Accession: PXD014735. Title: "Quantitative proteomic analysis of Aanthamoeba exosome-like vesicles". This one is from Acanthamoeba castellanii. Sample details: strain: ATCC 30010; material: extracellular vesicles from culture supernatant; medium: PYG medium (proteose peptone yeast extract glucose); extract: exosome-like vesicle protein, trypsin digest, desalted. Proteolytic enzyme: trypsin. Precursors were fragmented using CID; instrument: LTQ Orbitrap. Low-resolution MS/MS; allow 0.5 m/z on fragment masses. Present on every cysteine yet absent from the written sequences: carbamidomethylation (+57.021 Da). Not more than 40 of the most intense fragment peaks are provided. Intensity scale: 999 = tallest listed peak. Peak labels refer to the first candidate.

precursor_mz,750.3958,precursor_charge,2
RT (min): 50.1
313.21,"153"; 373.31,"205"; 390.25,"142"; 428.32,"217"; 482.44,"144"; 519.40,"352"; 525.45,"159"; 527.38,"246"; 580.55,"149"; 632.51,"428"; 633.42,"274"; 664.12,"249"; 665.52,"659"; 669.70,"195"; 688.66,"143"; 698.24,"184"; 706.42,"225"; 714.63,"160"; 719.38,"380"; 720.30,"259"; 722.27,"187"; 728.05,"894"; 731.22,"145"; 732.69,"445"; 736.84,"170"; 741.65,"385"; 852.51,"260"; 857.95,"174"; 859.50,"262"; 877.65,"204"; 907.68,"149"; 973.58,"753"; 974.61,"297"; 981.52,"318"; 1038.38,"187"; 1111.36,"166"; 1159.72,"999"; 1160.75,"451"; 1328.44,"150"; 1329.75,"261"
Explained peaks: 390.25 [y3] | 519.40 [y4] | 632.51 [y5] | 859.50 [y7] | 973.58 [y8] | 1159.72 [y9] | 580.55 [y9 2+] | 1329.75 [y11] | 665.52 [y11 2+] | 527.38 [b5] | 981.52 [b9] | 313.21 [a4] | 373.31 [y6 2+ or y3-NH3] | 741.65 [precursor-H2O 2+] | 974.61 [y8 isotope] | 1160.75 [y9 isotope]
Assignment: AVGLWNNIIEQDK [high]
Mods: none; Chemical formula: C67H106N18O21; Calculated monoisotopic mass: 1498.7780 Da; Precursor mass error: -0.6 ppm; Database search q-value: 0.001; Protein: GDSLlike lipase/acylhydrolase domain containing protein (ACA1_384400, L8HBE9); Measured neutral mass: 1498.777 Da; Specificity: one end was not made by the enzyme; Order taken from the database: A1-V2, G3-L4, N7-I8, Q11-K13